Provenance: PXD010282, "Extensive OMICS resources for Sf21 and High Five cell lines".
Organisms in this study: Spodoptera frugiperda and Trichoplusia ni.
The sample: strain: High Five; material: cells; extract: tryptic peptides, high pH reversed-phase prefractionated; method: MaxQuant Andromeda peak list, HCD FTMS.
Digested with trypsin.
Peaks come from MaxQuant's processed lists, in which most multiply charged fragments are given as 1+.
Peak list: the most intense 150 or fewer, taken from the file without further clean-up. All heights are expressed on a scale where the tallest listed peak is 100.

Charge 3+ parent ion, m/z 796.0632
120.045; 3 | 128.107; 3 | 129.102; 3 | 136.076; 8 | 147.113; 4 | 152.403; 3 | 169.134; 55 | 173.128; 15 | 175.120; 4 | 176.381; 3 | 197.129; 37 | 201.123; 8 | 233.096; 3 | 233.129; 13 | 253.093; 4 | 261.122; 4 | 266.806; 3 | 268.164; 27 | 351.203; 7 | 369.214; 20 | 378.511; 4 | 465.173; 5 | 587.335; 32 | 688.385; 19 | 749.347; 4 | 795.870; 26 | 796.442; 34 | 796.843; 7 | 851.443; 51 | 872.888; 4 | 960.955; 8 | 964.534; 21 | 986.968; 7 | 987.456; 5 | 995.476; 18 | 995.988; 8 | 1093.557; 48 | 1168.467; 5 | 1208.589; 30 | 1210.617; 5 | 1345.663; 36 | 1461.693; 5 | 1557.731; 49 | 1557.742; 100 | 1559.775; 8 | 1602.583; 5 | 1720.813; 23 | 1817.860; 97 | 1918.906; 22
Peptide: VTPVATPYPDHDEIYTPMLAR - confident
Error: +0.1 ppm
Share of listed intensity explained: 71%
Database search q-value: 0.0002
Protein match: Xylulose kinase (LOC113493419, A0A7E5VFX5)
Protein's organism: Trichoplusia ni
Neutral mass: 2385.168 Da
Stretches of unproven order: V1-T2, P3-V4, P9-D10, P17-A20
Explained peaks:
y1	175.120
y5	587.335
y6	688.385
y7	851.443
y8	964.534
y9	1093.557
y10	1208.589
y11	1345.663
y13	1557.731
y14	1720.813
y15	1817.860
y16	1918.906
y17^2	995.476
b2	201.123
y17-NH3^2	986.968
a2	173.128
PV-CO internal	169.134
PV internal	197.129
PY-CO internal	233.129
DH internal	253.093
PY internal	261.122
PVA internal	268.164
TPVA internal	369.214
PDHD internal	465.173
immonium Y	136.076